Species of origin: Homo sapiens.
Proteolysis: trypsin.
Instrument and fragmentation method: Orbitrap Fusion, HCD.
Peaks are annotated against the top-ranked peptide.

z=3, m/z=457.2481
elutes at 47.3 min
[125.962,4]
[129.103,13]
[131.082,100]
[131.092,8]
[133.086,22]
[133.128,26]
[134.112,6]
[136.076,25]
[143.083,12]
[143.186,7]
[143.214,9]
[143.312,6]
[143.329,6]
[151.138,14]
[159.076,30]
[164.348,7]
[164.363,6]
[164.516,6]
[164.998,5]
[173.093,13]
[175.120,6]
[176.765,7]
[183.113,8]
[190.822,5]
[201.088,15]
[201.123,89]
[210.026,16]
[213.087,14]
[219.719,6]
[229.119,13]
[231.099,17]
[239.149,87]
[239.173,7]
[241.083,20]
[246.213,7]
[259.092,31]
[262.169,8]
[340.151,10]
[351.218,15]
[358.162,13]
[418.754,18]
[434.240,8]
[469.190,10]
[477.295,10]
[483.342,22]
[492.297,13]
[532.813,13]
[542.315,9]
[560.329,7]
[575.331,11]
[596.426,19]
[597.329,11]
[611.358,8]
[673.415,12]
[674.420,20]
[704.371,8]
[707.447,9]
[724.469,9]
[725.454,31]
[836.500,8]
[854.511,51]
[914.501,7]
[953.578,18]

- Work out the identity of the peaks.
  151.138 = y1 +K(+4.03) | 351.218 = y3 +AE | 483.342 = y4 +K(+4.03) | 596.426 = y5 +I | 725.454 = y6 +E | 854.511 = y7 +E | 953.578 = y8 +V | 477.295 = y8 2+ | 159.076 = b2 +SA | 133.128 = y1-H2O | 134.112 = y1-NH3 | 262.169 = y2-H2O | 707.447 = y6-H2O | 836.500 = y7-H2O | 418.754 = y7-H2O 2+ | 532.813 = y9-H2O 2+ | 597.329 = y10-H2O 2+ | 131.082 = a2 | 340.151 = internal-EEV-H2O | 358.162 = internal-EEV

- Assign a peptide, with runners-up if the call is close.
    SAEEVEEIK(+4.03)AEK(+4.03): 0.99

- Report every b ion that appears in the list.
  b2.

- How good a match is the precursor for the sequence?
  The theoretical value, m/z 457.2481, yields a relative error of 0.0 ppm.